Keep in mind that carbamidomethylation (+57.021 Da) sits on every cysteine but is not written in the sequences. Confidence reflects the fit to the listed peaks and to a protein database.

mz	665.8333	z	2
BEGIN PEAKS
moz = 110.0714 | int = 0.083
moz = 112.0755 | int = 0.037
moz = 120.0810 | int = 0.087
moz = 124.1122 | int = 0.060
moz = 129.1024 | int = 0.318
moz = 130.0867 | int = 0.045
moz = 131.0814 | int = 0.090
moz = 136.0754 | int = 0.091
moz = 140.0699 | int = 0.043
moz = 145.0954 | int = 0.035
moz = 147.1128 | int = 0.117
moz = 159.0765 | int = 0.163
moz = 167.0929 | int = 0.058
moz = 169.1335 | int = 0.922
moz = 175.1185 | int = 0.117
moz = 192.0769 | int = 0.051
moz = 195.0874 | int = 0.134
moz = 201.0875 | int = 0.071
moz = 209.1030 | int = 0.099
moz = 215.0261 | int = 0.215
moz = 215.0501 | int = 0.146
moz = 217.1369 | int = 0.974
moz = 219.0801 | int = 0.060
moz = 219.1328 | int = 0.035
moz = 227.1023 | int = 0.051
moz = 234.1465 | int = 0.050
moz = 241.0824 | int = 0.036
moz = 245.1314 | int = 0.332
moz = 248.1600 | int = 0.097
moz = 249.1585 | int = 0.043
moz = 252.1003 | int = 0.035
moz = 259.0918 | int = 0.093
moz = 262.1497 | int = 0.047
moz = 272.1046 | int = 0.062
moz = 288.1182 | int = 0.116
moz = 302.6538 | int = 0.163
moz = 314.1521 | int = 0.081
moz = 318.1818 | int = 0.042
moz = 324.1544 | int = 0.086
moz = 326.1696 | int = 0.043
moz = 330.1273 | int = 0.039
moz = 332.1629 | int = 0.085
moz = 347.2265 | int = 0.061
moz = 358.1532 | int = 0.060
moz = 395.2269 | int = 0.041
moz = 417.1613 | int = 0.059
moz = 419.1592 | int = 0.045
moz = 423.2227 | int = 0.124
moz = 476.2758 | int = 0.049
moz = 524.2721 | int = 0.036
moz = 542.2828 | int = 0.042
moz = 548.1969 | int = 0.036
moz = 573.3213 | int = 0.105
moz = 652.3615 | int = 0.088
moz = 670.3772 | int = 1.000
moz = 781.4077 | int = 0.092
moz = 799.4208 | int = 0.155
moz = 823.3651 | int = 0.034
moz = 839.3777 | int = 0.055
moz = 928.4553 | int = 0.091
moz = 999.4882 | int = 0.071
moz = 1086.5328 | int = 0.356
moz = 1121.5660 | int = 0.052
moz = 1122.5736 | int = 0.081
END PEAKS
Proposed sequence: IMSAEEPPEVTK, confident
Mass error: +2.6 ppm | Bonds covered: 10 of 11 | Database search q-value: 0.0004 | Precursor neutral mass: 1329.652 Da | Order not fixed by the main ion series: I1-M2
Ion assignments:
147.1128: y1
248.1600: y2
347.2265: y3
476.2758: y4
573.3213: y5
670.3772: y6
799.4208: y7
928.4553: y8
999.4882: y9
1086.5328: y10
245.1314: b2
332.1629: b3
129.1024: y1-H2O
130.0867: y1-NH3
652.3615: y6-H2O
781.4077: y7-H2O
314.1521: b3-H2O
217.1369: a2
131.0814: SA-CO internal
159.0765: SA internal
201.0875: AE internal
219.0801: MS internal
227.1023: EP internal
241.0824: EE-H2O internal
259.0918: EE internal
288.1182: SAE internal
324.1544: EPP internal
326.1696: PEV internal
330.1273: AEE internal
417.1613: SAEE internal
419.1592: MSAE internal
423.2227: PPEV internal
524.2721: PPEVT internal

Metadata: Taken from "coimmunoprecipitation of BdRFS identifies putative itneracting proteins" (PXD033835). In terms of species, the sample is from Brachypodium distachyon. Experimental condition: material: leaf; health: healthy; extract: co-immunoprecipitation eluate, in-gel trypsin digest. The protease used was trypsin. Setup: Q Exactive HF, HCD.